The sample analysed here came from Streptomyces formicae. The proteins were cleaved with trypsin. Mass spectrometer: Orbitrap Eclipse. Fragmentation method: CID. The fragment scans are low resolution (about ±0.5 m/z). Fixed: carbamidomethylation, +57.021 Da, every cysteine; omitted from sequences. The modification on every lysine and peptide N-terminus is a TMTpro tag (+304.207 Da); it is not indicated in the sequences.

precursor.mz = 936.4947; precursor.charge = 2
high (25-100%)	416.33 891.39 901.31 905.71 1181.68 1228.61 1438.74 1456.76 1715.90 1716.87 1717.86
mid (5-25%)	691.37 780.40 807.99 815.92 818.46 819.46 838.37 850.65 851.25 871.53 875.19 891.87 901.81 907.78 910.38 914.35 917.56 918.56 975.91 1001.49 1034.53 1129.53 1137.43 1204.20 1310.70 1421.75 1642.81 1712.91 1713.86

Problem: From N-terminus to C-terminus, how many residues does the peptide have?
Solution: Number of residues: 13.

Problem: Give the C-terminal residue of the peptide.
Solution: Arginine, written R.

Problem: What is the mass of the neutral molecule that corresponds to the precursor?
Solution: It is 1870.975 Da, since (m/z − 1.00728) × 2 gives that value.

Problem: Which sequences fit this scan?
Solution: EQEFYGAVLDQLR
Est. probability: 0.99

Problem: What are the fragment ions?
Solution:
1456.76,b10+
1438.74,y12+
416.33,y3+
1181.68,y10+
1228.61,b8+
691.37,b3+
871.53,y8+
1034.53,y9+
838.37,b4+
1129.53,b7+
1001.49,b5+
1310.70,y11+
1421.75,y12-NH3+

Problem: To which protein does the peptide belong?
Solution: Transcriptional regulator, TetR family (KY5_7022, A0A291QJP5), residues 15 to 27.